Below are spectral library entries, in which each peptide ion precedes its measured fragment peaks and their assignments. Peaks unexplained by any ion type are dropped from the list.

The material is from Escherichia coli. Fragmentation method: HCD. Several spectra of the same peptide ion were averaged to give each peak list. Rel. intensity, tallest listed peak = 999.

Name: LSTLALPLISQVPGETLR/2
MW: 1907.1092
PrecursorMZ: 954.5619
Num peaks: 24
175.120 48 y1+
201.124 31 b2+
215.139 33 internal TL
227.176 27 internal LI
284.161 95 b3-H2O+
286.177 39 internal TLA
298.213 78 internal LAL
302.172 44 b3+
373.209 116 internal STLA
458.298 47 a5+
468.283 146 b5-H2O+
486.294 134 b5+
581.368 46 b6-H2O+
599.376 37 b6+
655.377 49 y12++
672.369 227 y6+
771.438 61 y7+
899.497 42 y8+
986.528 200 y9+
1099.614 78 y10+
1212.698 33 y11+
1309.751 999 y12+
1422.835 108 y13+
1493.874 62 y14+
Probability correct: 99%

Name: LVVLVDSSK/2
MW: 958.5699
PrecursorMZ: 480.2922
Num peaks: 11
129.103 475 y1-H2O+
130.087 145 y1-NH3+
147.113 252 y1+
185.165 999 a2+
213.160 565 b2+
234.145 71 y2+
321.177 180 y3+
436.205 193 y4+
535.273 254 y5+
648.357 261 y6+
747.425 506 y7+
Probability correct: 99%

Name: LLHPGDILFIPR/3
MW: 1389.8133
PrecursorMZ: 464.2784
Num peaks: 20
110.072 253 imm(H)
120.081 380 imm(F)
175.120 181 y1+
199.181 33 a2+
235.120 35 internal HP
255.146 218 y2-NH3+
270.109 67 internal PGD
272.173 422 y2+
317.173 33 b6++
346.225 33 b3-H2O+
364.236 352 b3+
383.194 47 internal PGDI
385.257 250 y3+
407.168 73 internal HPGD
496.279 36 internal PGDIL
532.326 999 y4+
645.411 146 y5+
718.427 118 a7+
746.422 370 b7+
859.507 85 b8+
Probability correct: 99%

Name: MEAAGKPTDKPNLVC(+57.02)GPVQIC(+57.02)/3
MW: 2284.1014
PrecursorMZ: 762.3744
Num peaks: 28
169.133 123 internal PV-CO
179.048 999 y1+
186.123 114 internal GK
197.128 74 internal PV
212.103 59 internal PN
214.155 59 internal QI-CO
226.155 31 internal KP
233.095 116 a2+
242.150 34 internal QI
257.160 49 internal AGK
261.090 218 b2+
292.132 367 y2+
315.111 39 internal C(+57.02)GP
332.127 236 b3+
375.170 30 a4+
382.208 34 internal GPVQ
402.180 67 y3-H2O+
403.164 103 b4+
420.192 29 y3+
460.185 48 b5+
588.280 69 b6+
835.405 190 b16++
901.407 49 b9+
933.467 63 b18++
941.979 32 y17++
997.496 64 b19++
1029.505 30 b10+
1452.750 45 b14+
Probability correct: 99%

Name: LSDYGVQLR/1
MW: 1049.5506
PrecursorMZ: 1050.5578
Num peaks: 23
86.097 75 imm(L/I)
101.071 30 imm(Q)
112.087 48 imm(R-NH3)
175.119 467 y1+
228.135 21 internal VQ
242.150 32 internal QL
285.156 42 internal GVQ
288.202 46 y2+
316.150 29 b3+
320.163 29 internal YGV
398.241 17 internal GVQL
423.153 39 internal SDYG
435.189 18 internal DYGV
448.219 15 internal YGVQ
536.237 38 b5+
572.355 19 y5+
635.301 39 b6+
718.386 30 y6-NH3+
735.414 999 y6+
763.365 36 b7+
850.445 37 y7+
1032.546 104 precursor-H2O+
1033.533 55 precursor-NH3+
Probability correct: 99%